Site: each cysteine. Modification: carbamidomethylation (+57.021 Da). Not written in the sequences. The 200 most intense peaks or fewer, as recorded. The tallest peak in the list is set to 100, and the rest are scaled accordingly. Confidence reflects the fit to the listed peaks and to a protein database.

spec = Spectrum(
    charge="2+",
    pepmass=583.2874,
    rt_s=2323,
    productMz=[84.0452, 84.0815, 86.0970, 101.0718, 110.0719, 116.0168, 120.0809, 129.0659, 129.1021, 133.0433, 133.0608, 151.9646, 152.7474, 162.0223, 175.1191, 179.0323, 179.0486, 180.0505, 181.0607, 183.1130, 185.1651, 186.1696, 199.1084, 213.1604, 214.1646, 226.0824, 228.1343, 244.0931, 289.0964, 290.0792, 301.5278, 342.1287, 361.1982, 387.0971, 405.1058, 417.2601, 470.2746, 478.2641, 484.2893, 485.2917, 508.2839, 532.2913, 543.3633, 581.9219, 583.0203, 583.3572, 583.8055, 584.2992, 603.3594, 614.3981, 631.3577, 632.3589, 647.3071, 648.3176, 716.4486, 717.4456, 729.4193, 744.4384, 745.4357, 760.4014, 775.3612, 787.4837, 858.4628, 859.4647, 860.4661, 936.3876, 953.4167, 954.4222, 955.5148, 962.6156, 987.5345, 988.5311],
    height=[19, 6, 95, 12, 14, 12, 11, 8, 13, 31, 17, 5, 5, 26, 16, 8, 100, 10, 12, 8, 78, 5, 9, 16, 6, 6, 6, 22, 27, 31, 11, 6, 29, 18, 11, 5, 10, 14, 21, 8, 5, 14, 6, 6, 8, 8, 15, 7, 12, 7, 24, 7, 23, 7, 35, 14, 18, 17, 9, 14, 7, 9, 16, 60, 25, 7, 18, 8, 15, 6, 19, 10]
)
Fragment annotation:
ion	m/z
y1+	179.05
imm L/I	86.10
a2+	185.17
b7+	859.46
a6+	716.45
y2-NH3+	290.08
imm C(cam)	133.04
y2-H2O+	289.10
b7+ isotope	860.47
b5+	631.36
int DQ	244.09
b4+	484.29
imm Q-NH3	84.05
b8+	987.53
y7+	953.42
b6+	744.44
b2+	213.16
a6+ isotope	717.45
int LDRF	532.29
imm Q	101.07
a5+	603.36
imm F	120.08
y3-NH3+	405.11
b8+ isotope	988.53
y1+ isotope	180.05
b6+ isotope	745.44
y7+ isotope	954.42
b4+ isotope	485.29
b5+ isotope	632.36
y7-NH3+	936.39
b2+ isotope	214.16
a2+ isotope	186.17
int RFI	417.26
Match: VLDRFIDQC (confidence 99%)
Calculated monoisotopic mass: 1164.5597 Da
Intensity explained: 64%
Cleavages seen: 6 of 8
Protein match: M20/M25/M40 family metallo-hydrolase (OGH68_07065, A0ABY6I5I4)

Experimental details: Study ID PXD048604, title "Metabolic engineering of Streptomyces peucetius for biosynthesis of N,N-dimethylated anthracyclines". The sample is from Streptomyces peucetius subsp. caesius. Protease: trypsin. Peptides were fragmented with HCD and the spectra were recorded on Q Exactive HF.